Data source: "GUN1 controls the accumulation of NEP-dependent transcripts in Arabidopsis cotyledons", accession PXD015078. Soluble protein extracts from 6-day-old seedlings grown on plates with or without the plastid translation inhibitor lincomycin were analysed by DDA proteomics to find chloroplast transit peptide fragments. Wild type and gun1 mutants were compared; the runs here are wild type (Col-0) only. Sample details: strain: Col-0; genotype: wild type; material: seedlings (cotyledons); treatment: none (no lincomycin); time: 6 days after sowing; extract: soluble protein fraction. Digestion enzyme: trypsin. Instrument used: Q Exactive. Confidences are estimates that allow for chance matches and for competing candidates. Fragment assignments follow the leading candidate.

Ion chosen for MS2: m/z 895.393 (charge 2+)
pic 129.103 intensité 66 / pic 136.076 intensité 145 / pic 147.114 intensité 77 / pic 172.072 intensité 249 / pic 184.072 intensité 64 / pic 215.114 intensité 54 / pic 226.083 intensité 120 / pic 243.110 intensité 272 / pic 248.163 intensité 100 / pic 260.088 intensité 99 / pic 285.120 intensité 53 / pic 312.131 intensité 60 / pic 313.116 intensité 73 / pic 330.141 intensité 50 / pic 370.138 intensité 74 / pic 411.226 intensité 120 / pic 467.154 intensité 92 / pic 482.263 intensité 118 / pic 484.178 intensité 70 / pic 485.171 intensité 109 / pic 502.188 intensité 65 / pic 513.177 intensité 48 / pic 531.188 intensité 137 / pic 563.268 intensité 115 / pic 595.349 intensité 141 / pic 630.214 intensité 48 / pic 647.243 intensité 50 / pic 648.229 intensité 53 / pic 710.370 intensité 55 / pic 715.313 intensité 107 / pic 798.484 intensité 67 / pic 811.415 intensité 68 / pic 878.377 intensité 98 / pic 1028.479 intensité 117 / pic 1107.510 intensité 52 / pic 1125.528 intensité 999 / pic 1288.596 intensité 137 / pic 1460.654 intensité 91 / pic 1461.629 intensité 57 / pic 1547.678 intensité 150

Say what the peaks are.
y1-H2O 129.103 | Y immonium 136.076 | y1 147.114 | b2 172.072 | a3 215.114 | b3-NH3 226.083 | b3 243.110 | y2 248.163 | int SGD 260.088 | b4-H2O 312.131 | b4-NH3 313.116 | b4 330.141 | b5-NH3 370.138 | y3 411.226 | y4 482.263 | b6-H2O 484.178 | b6-NH3 485.171 | b6 502.188 | int PGC[Carbamidomethyl]TD 531.188 | y10++ 563.268 | y5 595.349 | b7-H2O 647.243 | b7-NH3 648.229 | y6 710.370 | y7 811.415 | y9 1028.479 | y10-H2O 1107.510 | y10 1125.528 | y11 1288.596 | y13 1460.654 | y14 1547.678

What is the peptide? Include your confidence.
#1 NGASGDYPGC[Carbamidomethyl]TDLAYTK	0.99

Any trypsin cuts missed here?
None were missed.

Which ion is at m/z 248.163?
The peak at m/z 248.163 belongs to y2, i.e. the last 2 residues (TK), charge 1+.